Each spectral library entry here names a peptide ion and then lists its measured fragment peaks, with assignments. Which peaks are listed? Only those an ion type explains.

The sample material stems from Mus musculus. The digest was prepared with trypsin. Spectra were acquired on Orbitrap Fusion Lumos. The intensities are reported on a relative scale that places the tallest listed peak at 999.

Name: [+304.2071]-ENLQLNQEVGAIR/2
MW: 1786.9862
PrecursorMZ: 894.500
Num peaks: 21
158.092 179 y1-NH3
175.119 999 y1
228.134 319 internal VGA
242.150 189 internal GAI
271.176 288 y2-NH3
305.214 703 cleaved tag
356.192 283 internal NLQ
406.261 470 a1
416.262 236 y4
434.257 742 b1
515.330 699 y5
548.299 682 b2
633.387 420 a3
644.372 263 y6
661.383 539 b3
789.442 410 b4
869.446 366 y8-NH3
885.496 232 prec-H2O^2+
999.552 390 y9
1127.615 415 y10
1354.745 326 y12
ID confidence: 99%

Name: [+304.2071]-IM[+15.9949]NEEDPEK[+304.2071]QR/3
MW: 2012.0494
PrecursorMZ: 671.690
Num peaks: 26
158.092 29 y1-NH3
175.119 162 y1
285.167 17 y2-H2O
286.151 20 y2-NH3
303.177 29 y2
305.214 152 cleaved tag
368.243 46 y3^2+
390.303 247 a1
418.298 167 b1
472.777 33 y5-NH3^2+
501.334 32 b2-CH4SO
538.803 15 y6^2+
615.378 30 b3-CH4SO
715.862 13 y9-H2O^2+
718.452 15 y3-NH3
735.477 27 y3
744.420 40 b4-CH4SO
873.461 21 b5-CH4SO
944.546 33 y5-NH3
961.574 999 y5
988.489 182 b6-CH4SO
1052.487 38 b6
1076.597 21 y6
1205.641 35 y7
1448.724 23 y9
1531.762 40 y10-CH4SO
ID confidence: 99%

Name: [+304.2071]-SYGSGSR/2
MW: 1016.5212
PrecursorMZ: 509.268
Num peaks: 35
112.087 215 imm R-NH3
136.076 261 imm Y
157.108 52 y1-H2O
158.092 494 y1-NH3
175.119 956 y1
232.093 34 internal SGS
244.140 30 y2-H2O
245.124 231 y2-NH3
262.151 59 y2
289.114 51 internal GSGS
290.113 98 internal YGS-H2O
302.146 186 y3-NH3
305.214 226 cleaved tag
308.124 112 internal YGS
319.172 105 y3
364.251 56 a1
365.146 70 internal YGSG
389.178 124 y4-NH3
392.246 316 b1
406.204 100 y4
446.199 223 y5-NH3
463.226 181 y5
500.262 73 prec-H2O^2+
527.314 79 a2
537.299 37 b2-H2O
555.309 156 b2
609.262 208 y6-NH3
612.331 281 b3
626.289 166 y6
671.368 110 a4
681.352 62 b4-H2O
699.362 147 b4
738.375 42 b5-H2O
756.383 186 b5
1017.528 999 prec
ID confidence: 99%